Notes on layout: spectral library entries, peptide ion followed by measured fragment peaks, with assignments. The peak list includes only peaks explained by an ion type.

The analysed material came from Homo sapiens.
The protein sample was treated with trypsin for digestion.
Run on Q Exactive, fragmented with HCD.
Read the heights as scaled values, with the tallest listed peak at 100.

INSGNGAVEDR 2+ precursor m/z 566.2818
-----
- mz 84.045 abund 11 (immonium E-18)
- mz 86.097 abund 100 (immonium L/I)
- mz 175.121 abund 25 (y1)
- mz 200.142 abund 8 (a2)
- mz 228.136 abund 25 (b2)
- mz 290.150 abund 9 (y2)
- mz 518.252 abund 10 (y4)
- mz 589.285 abund 12 (y5)
- mz 646.318 abund 25 (y6)
- mz 760.346 abund 10 (y7)
- mz 817.376 abund 20 (y8)
- mz 1018.447 abund 23 (y10)
-----
Match confidence: 0.99

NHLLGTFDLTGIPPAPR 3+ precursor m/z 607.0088
-----
- mz 175.121 abund 14 (y1)
- mz 252.112 abund 18 (b2)
- mz 269.164 abund 39 (y5^2)
- mz 365.189 abund 11 (b3)
- mz 440.264 abund 16 (y4)
- mz 520.287 abund 9 (y5-17)
- mz 537.322 abund 100 (y5)
- mz 707.430 abund 24 (y7)
- mz 730.375 abund 12 (b14-17^2)
- mz 808.465 abund 12 (y8)
- mz 898.454 abund 30 (b8)
- mz 1169.590 abund 12 (b11)
-----
Match confidence: 0.99

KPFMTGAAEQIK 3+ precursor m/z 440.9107
-----
- mz 102.056 abund 26 (immonium E)
- mz 104.054 abund 12 (immonium M)
- mz 120.082 abund 36 (immonium F)
- mz 129.104 abund 100 (y1-18)
- mz 130.087 abund 30 (y1-17)
- mz 147.114 abund 45 (y1)
- mz 226.157 abund 15 (b2)
- mz 260.201 abund 11 (y2)
- mz 504.265 abund 16 (b4)
- mz 517.296 abund 17 (y4)
- mz 588.329 abund 44 (y5)
- mz 662.335 abund 19 (b6)
- mz 716.389 abund 14 (y7)
-----
Match confidence: 0.99

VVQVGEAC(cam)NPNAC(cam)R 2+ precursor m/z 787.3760
-----
- mz 171.151 abund 34 (a2)
- mz 175.121 abund 11 (y1)
- mz 187.073 abund 8 (int GE)
- mz 199.146 abund 32 (b2)
- mz 200.142 abund 22 (int VQ-28)
- mz 228.137 abund 26 (int VQ)
- mz 327.207 abund 82 (b3)
- mz 335.152 abund 9 (y2)
- mz 406.193 abund 5 (y3)
- mz 426.278 abund 6 (b4)
- mz 600.264 abund 5 (y5-17)
- mz 617.289 abund 43 (y5)
- mz 679.299 abund 21 (y12-18^2)
- mz 731.335 abund 21 (y6)
- mz 891.368 abund 33 (y7)
- mz 962.406 abund 39 (y8)
- mz 1091.450 abund 20 (y9)
- mz 1131.444 abund 5 (y10-17)
- mz 1148.477 abund 100 (y10)
- mz 1247.545 abund 46 (y11)
-----
Match confidence: 0.99